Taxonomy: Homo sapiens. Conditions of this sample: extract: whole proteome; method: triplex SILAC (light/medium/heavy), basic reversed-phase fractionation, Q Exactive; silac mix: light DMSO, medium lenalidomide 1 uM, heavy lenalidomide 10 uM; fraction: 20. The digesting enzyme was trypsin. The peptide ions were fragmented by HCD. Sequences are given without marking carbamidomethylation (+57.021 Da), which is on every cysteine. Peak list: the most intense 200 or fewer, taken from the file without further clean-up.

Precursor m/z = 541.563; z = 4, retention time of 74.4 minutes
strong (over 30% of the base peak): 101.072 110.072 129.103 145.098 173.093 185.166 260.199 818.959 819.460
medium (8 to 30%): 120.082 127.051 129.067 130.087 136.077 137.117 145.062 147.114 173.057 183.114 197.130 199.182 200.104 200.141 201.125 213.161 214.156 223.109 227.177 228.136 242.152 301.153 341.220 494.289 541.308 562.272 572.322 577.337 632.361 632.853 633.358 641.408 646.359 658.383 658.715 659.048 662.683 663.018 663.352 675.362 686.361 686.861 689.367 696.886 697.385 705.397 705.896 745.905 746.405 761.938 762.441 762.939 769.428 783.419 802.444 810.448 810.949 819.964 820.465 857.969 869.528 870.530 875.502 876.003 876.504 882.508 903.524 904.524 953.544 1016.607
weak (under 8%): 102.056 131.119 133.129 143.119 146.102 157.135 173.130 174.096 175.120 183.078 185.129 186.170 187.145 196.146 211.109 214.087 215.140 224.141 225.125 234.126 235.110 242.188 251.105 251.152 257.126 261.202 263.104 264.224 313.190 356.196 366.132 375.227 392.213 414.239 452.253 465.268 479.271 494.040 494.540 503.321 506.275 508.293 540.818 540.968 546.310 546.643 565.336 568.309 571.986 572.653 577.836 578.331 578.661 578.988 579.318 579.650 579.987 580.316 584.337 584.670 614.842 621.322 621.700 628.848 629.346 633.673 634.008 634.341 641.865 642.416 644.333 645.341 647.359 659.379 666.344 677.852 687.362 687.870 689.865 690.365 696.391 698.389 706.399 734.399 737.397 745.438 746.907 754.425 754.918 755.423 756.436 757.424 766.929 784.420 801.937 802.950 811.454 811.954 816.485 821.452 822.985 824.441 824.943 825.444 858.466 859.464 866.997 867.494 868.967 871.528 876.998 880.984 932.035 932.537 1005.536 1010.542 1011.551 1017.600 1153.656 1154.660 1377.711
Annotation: 147.114 y1, 260.199 y2, 375.227 y3, 503.321 y4, 632.361 y5, 816.485 y7, 903.524 y8, 1016.607 y9, 1153.656 y10, 577.337 y10^2, 705.397 y12^2, 761.938 y13^2, 508.293 y13^3, 818.959 y14^2, 546.310 y14^3, 875.502 y15^2, 932.035 y16^2, 621.700 y16^3, 173.093 b2, 301.153 b3, 414.239 b4, 882.508 b8, 129.103 y1-18, 130.087 y1-17, 242.188 y2-18, 632.853 y11-17^2, 696.391 y12-18^2, 696.886 y12-17^2, 810.448 y14-17^2, 866.997 y15-17^2, 145.098 a2, 313.190 internal AQI, 341.220 internal ILN, 356.196 internal NLQ, 101.072 Q immonium, 102.056 E immonium, 110.072 H immonium, 146.102 a2 M+1, 174.096 b2 M+1, 261.202 y2 M+1, 546.643 y14^3 M+1, 577.836 y10^2 M+1, 633.358 y11-17^2 M+1, 697.385 y12-17^2 M+1, 705.896 y12^2 M+1, 706.399 y12^2 M+2, 762.441 y13^2 M+1, 762.939 y13^2 M+2, 810.949 y14-17^2 M+1, 811.454 y14-17^2 M+2, 811.954 y14-17^2 M+3, 819.460 y14^2 M+1, 819.964 y14^2 M+2, 820.465 y14^2 M+3, 867.494 y15-17^2 M+1, 876.003 y15^2 M+1, 876.504 y15^2 M+2, 876.998 y15^2 M+3, 904.524 y8 M+1, 932.537 y16^2 M+1, 1154.660 y10 M+1
ID: TAQILNLQQHLSALEKDIK
Est. probability: 99%
PTMs: none | Molecular formula: C95H163N27O30 | Calculated mass: 2162.2059 Da | Explained intensity: 45% | Bonds covered: 16 of 18 | Protein match: Structural maintenance of chromosomes protein 6 (SMC6, Q96SB8) | Protein positions: 679-697 | Protein's organism: Homo sapiens | Measured neutral mass: 2162.223 Da | Residues whose order the peaks leave open: T1-A2, A13-L14